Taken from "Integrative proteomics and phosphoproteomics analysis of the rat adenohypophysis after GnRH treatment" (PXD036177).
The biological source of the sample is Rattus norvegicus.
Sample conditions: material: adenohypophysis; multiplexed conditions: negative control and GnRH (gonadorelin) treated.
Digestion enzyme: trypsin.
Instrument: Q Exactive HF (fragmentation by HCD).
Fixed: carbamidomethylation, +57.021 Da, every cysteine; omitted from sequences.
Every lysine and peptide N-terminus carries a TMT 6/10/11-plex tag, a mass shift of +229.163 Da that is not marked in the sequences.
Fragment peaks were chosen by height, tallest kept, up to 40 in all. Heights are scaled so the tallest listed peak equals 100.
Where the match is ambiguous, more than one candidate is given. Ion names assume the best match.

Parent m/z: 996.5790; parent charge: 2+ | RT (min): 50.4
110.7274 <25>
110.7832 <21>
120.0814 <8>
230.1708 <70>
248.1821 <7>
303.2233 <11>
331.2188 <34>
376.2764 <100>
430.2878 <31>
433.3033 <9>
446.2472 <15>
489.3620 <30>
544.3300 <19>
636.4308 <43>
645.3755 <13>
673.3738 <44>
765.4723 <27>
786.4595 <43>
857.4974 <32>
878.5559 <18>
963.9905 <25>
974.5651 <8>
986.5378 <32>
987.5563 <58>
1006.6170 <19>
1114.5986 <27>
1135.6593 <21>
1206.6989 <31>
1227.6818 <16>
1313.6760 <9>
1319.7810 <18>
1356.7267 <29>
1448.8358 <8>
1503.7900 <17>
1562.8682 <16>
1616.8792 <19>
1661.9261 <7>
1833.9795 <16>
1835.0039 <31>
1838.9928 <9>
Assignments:
376.2764 → y1 +K
489.3620 → y2 +I
636.4308 → y3 +F
765.4723 → y4 +E
878.5559 → y5 +L
1006.6170 → y6 +Q
1135.6593 → y7 +E
1206.6989 → y8 +A
1319.7810 → y9 +L
1448.8358 → y10 +E
1562.8682 → y11 +N
1661.9261 → y12 +V
331.2188 → b1 +T
430.2878 → b2 +V
544.3300 → b3 +N
673.3738 → b4 +E
786.4595 → b5 +L
857.4974 → b6 +A
986.5378 → b7 +E
1114.5986 → b8 +Q
1227.6818 → b9 +L
1356.7267 → b10 +E
1503.7900 → b11 +F
1616.8792 → b12 +I
303.2233 → a1
645.3755 → a4
120.0814 → imm(F)
230.1708 → cleaved tag
Putative peptide: TVNELAEQLEFIK, 0.99
Modified residues: only the fixed ones; Formula: C85[13C]8H152N18[15N]2O27; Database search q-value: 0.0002